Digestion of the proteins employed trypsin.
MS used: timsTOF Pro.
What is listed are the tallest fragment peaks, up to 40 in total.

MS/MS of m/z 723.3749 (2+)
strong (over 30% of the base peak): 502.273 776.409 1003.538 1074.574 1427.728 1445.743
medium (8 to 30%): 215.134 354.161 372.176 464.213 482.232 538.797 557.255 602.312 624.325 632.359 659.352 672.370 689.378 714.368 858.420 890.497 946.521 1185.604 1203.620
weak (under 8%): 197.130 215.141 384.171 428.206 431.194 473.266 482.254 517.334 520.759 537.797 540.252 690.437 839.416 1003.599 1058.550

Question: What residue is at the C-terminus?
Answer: K, that is, lysine.

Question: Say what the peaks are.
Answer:
1445.743 → prec
1003.538 → y10
776.409 → y7
1074.574 → y11
502.273 → y10^2
689.378 → y6
946.521 → y9
1185.604 → y12-H2O
1203.620 → y12
602.312 → y12^2
372.176 → b3
714.368 → prec-H2O^2
354.161 → b3-H2O
632.359 → y5
557.255 → b6
517.334 → y4
537.797 → y11^2
215.141 → a2

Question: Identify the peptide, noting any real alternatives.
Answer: ELEAGGLSGDKLEK [99%]

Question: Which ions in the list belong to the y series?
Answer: y4, y5, y6, y7, y9, y10, y11 and y12.

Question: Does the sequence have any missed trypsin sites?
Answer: 1; cleavage was missed after K11.